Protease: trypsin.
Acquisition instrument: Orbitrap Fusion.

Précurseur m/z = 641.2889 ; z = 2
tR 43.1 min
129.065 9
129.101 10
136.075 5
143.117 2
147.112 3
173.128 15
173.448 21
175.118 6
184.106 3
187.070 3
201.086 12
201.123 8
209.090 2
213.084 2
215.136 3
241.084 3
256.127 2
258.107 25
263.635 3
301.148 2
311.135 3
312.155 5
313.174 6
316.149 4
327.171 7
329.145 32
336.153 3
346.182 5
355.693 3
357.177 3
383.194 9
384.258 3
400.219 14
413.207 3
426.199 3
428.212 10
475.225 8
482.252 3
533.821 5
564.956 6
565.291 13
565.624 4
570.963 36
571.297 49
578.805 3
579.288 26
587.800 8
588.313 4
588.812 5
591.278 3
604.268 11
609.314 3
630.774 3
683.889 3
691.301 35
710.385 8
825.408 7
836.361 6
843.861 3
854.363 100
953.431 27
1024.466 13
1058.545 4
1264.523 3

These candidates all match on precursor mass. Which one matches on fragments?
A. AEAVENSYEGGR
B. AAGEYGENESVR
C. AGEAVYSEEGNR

Choose C, AGEAVYSEEGNR. Compare the matched b and y ions: 2 for A, 3 for B and 13 for C.

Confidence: 99%
Assigned peaks:
- y1, 175.118
- y3, 346.182
- y4, 475.225
- y5, 604.268
- y6, 691.301
- y7, 854.363
- y8, 953.431
- y9, 1024.466
- b2, 129.065
- b3, 258.107
- b4, 329.145
- b5, 428.212
- b6, 591.278
- y7-H2O, 836.361
- b4-H2O, 311.135
- a4, 301.148
- a5, 400.219
- int(GE), 187.070
- int(EA), 201.086
- int(GEAV), 357.177
- imm(Y), 136.075